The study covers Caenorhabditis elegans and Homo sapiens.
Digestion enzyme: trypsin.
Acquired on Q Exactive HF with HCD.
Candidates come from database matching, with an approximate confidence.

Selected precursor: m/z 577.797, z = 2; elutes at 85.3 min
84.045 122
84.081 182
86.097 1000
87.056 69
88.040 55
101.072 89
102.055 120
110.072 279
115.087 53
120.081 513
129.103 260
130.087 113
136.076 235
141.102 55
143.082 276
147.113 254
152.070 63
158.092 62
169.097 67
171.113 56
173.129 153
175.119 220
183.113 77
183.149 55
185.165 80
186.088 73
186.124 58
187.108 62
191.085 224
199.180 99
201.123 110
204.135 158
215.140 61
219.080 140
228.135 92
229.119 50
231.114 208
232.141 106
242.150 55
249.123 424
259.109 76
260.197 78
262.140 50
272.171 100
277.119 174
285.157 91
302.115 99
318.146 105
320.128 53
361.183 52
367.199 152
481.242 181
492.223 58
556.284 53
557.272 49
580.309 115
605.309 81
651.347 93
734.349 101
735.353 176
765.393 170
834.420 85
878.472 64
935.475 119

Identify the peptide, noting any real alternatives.
EFLNAVNYGK (very strong)

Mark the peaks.
E-H2O immonium 84.045
K-NH3 immonium 84.081
L/I immonium 86.097
N immonium 87.056
a1+ 102.055
F immonium 120.081
y1-H2O+ 129.103
y1-NH3+ 130.087
Y immonium 136.076
y1+ 147.113
internal NA-CO 158.092
internal AV 171.113
internal NA 186.088
y2-H2O+ 186.124
y2-NH3+ 187.108
y2+ 204.135
internal LN 228.135
a2+ 249.123
b2-H2O+ 259.109
b2+ 277.119
internal NAV 285.157
y3+ 367.199
y4+ 481.242
b5-H2O+ 557.272
y5+ 580.309
y6+ 651.347
y7+ 765.393
y8+ 878.472

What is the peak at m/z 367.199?
Peak m/z 367.199 -> y3+: the last 3 residues (YGK), charge 1+.

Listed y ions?
y1, y2, y3, y4, y5, y6, y7 and y8.

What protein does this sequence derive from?
protein disulfide-isomerase (CELE_Y49E10.4, Q9XTU8, Caenorhabditis elegans), residues 377 to 386.